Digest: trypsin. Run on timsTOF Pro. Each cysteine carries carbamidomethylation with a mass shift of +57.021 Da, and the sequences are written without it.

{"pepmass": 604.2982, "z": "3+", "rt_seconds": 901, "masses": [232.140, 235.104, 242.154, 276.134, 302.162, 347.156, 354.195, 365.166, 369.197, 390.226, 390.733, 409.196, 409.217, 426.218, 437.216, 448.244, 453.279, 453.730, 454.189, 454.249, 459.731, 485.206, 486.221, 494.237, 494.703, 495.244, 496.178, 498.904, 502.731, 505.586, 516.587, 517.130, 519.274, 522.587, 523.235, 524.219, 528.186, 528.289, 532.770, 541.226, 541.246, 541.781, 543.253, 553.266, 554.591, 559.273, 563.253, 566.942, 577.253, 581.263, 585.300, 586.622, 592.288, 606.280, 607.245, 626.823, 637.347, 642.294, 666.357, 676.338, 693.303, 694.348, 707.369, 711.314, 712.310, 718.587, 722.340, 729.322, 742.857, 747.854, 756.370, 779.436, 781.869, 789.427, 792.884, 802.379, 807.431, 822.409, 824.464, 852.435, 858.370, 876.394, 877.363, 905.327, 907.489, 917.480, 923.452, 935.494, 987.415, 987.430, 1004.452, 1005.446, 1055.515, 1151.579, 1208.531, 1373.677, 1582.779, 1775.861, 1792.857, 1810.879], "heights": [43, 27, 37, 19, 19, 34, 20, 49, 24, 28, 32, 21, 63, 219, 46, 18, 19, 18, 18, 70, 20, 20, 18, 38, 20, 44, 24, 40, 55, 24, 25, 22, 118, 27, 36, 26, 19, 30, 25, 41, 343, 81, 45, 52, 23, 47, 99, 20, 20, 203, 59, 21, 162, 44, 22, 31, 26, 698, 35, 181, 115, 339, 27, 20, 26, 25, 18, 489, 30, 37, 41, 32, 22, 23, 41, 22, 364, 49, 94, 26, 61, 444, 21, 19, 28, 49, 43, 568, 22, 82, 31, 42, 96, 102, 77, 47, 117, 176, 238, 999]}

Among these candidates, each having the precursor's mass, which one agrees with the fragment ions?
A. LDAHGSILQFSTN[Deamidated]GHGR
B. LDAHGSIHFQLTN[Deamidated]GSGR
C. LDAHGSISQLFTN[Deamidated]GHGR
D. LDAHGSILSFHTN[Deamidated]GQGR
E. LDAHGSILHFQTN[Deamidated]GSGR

Option A.

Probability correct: 0.99
Explained peaks:
1810.879  precursor
642.294  y6
935.494  b9
729.322  y7
876.394  y8
807.431  b8
541.246  y5
694.348  b7
426.218  y4
581.263  b6
676.338  b7-H2O
1582.779  y15
1151.579  b11-H2O
563.253  b6-H2O
987.430  y9-NH3
541.781  b10++
409.217  a4
858.370  y8-H2O
585.300  b11++
502.731  y9++
365.166  y7++
917.480  b9-H2O
559.273  y10++
437.216  b4
232.140  y2
756.370  y14++
494.237  b5
747.854  y14-NH3++
666.357  a7
779.436  a8
626.823  b12-H2O++
1004.452  y9
524.219  y5-NH3
712.310  y7-NH3
532.770  b10-H2O++
369.197  y3
789.427  b8-H2O
781.869  b15-NH3++
409.196  y4-NH3
459.731  b9-NH3++
711.314  y7-H2O
276.134  int QF